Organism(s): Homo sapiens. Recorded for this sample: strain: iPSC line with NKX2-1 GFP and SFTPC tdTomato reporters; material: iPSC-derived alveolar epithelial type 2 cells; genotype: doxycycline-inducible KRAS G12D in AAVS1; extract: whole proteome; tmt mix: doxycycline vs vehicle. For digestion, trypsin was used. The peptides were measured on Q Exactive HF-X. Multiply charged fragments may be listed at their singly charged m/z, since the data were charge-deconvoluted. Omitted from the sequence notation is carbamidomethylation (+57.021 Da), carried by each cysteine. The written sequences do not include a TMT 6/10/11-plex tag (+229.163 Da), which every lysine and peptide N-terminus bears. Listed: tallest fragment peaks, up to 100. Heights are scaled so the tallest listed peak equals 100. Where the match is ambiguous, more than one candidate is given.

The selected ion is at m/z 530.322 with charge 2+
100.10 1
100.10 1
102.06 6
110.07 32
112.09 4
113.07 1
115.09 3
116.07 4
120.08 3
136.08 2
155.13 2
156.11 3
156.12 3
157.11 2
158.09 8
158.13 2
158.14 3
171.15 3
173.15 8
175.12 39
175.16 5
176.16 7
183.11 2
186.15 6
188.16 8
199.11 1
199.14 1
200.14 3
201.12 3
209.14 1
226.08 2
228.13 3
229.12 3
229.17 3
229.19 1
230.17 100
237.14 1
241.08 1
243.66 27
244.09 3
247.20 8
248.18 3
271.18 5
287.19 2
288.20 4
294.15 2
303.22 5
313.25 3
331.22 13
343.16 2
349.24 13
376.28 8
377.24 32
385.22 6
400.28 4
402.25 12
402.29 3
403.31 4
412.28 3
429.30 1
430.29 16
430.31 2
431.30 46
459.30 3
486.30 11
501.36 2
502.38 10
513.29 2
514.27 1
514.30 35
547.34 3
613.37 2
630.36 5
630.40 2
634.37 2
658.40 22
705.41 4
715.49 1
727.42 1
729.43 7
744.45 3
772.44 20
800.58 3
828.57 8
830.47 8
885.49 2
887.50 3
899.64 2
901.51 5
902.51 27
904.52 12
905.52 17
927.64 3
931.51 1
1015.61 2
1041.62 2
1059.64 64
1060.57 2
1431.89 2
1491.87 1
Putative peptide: TVVENIR
Estimated probability: 95%
Also possible: none
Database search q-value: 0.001
Measured neutral mass: 1058.629 Da
Annotation:
* 102.06 = immonium E
* 112.09 = immonium R-NH3
* 157.11 = y1-H2O+
* 158.09 = y1-NH3+
* 175.12 = y1+
* 230.17 = cleaved tag
* 271.18 = y2-NH3+
* 288.20 = y2+
* 303.22 = a1+
* 331.22 = b1+
* 343.16 = VEN internal
* 385.22 = y3-NH3+
* 402.25 = y3+
* 402.29 = a2+
* 412.28 = b2-H2O+
* 430.29 = b2+
* 501.36 = a3+
* 514.27 = y4-NH3+
* 630.36 = y5+
* 630.40 = a4+
* 658.40 = b4+
* 729.43 = y6+
* 744.45 = a5+
* 772.44 = b5+
* 1059.64 = precursor+